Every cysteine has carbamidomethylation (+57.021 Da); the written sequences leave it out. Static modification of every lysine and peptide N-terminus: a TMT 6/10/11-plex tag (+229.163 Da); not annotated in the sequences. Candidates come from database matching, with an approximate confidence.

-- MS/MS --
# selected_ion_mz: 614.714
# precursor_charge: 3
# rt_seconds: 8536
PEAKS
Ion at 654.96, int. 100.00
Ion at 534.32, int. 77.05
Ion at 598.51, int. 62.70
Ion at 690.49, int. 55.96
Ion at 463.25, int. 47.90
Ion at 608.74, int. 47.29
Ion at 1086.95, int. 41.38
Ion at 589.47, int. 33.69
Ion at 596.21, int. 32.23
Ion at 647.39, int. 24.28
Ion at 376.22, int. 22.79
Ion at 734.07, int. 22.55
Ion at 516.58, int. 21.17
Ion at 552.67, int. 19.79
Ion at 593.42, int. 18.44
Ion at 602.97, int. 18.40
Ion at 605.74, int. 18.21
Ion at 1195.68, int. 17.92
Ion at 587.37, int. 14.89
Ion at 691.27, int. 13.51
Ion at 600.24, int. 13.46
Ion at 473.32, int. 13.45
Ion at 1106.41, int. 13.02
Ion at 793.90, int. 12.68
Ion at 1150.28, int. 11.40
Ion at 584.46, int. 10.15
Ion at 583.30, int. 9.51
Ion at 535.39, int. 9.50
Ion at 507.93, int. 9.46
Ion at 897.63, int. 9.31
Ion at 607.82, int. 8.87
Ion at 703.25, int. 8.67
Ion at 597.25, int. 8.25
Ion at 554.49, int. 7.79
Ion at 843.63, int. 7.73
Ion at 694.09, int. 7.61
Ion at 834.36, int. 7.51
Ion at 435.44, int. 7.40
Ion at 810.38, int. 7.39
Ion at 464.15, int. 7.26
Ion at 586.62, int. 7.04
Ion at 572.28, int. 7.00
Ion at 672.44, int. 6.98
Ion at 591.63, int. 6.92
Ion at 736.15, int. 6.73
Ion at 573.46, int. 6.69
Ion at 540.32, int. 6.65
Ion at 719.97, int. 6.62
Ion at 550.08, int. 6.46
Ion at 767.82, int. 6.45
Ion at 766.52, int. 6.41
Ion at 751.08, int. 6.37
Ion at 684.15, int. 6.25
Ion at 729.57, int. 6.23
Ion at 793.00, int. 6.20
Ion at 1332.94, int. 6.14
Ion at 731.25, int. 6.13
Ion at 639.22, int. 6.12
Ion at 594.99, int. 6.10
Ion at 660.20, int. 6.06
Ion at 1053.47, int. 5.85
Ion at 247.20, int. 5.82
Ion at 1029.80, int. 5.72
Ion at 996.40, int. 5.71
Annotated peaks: y1 +K 376.22; y2 +S 463.25; y3 +A 534.32; y4 +I 647.39; y5 +Y 810.38; y6 +S 897.63; y10^2+ 672.44; b6^2+ 473.32; b7^2+ +S 516.58; b8 +Y 1195.68; b8^2+ 598.51; b9^2+ +I 654.96; b10^2+ +A 690.49; b11^2+ +S 734.07; y11-18^2+ 719.97; b7-18^2+ 507.93; b8-18^2+ 589.47; prec-18^3+ 608.74; y2 13C 464.15; y3 13C 535.39
Ranking:
1) RLSFLVSYIASK (prob. 99%)
Elemental formula: C81[13C]8H146N18[15N]2O21 | Cleavages seen: 7 of 11 | Protein match: Glutamine--tRNA ligase (QARS1, P47897) | Species: Homo sapiens | Precursor neutral mass: 1841.120 Da | Order not shown by the fragments: R1-L2, S3-V6

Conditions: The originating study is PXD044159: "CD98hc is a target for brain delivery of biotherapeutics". The sample analysed here came from Homo sapiens. The digestion used trypsin. Instrument used: Orbitrap Fusion. Fragmentation used: CID. Low-resolution MS/MS; allow 0.5 m/z on fragment masses.